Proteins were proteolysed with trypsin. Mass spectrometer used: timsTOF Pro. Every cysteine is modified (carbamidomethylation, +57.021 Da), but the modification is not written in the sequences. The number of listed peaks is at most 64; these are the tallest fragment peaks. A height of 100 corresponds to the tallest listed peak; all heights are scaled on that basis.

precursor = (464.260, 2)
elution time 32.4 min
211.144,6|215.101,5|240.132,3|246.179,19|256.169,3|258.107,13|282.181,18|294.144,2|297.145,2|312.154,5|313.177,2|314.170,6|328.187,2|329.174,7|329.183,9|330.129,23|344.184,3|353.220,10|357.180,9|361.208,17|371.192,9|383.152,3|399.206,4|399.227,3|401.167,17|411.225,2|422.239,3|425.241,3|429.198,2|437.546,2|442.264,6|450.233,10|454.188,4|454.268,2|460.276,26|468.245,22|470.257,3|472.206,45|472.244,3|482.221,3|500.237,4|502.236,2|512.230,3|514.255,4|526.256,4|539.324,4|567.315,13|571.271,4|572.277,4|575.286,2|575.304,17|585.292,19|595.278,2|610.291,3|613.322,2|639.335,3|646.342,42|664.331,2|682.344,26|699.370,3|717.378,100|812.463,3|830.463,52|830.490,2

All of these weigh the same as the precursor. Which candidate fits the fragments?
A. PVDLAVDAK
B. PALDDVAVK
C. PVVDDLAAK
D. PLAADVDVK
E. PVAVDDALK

D - PLAADVDVK. Ion matches (b and y): 3 for A, 6 for B, 4 for C, 13 for D and 1 for E.

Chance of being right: 99%
Peaks accounted for: 246.18 [y2] | 361.21 [y3] | 460.28 [y4] | 575.30 [y5] | 646.34 [y6] | 717.38 [y7] | 830.46 [y8] | 211.14 [b2] | 282.18 [b3] | 353.22 [b4] | 468.25 [b5] | 567.32 [b6] | 682.34 [b7] | 344.18 [y3-NH3] | 442.26 [y4-H2O] | 699.37 [y7-H2O] | 450.23 [b5-H2O] | 664.33 [b7-H2O] | 215.10 [int. DV] | 258.11 [int. AAD] | 314.17 [int. VDV] | 330.13 [int. DVD] | 357.18 [int. AADV] | 371.19 [int. LAAD] | 401.17 [int. ADVD] | 429.20 [int. DVDV]